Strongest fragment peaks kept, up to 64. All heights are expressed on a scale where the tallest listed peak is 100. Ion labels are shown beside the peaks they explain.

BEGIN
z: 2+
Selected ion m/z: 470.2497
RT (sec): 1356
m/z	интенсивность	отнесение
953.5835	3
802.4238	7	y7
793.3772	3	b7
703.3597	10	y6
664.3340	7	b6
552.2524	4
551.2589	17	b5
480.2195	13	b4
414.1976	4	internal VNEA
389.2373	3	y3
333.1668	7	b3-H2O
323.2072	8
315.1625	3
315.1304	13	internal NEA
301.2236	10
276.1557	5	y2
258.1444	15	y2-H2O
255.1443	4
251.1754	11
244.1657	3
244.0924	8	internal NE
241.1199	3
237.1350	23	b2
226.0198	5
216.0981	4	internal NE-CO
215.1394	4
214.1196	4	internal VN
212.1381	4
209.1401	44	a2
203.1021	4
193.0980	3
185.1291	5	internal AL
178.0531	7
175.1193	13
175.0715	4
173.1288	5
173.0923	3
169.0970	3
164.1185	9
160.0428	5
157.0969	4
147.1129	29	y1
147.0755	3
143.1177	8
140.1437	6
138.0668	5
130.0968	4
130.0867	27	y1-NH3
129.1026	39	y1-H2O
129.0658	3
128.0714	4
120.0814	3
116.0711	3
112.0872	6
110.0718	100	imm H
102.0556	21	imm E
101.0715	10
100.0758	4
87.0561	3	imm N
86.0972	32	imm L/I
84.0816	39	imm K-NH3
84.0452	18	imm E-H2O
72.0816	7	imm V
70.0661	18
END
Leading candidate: HVNEALEK
Reliability: 99%
PTMs: none; Chemical formula: C40H66N12O14; Theoretical neutral mass: 938.4821 Da; Precursor mass error: +2.9 ppm; Explained intensity: 72%; Cleavages seen: 6 of 7; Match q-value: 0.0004; From protein: Aldehyde dehydrogenase (MSMEG_0889, A0QQV4); Organism: Mycolicibacterium smegmatis; Observed mass: 938.485 Da

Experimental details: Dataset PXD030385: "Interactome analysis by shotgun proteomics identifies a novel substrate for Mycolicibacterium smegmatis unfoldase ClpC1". The sample was sourced from Mycolicibacterium smegmatis MC2 155. Digestion was done with trypsin. The experiment used Q Exactive as its mass spectrometer.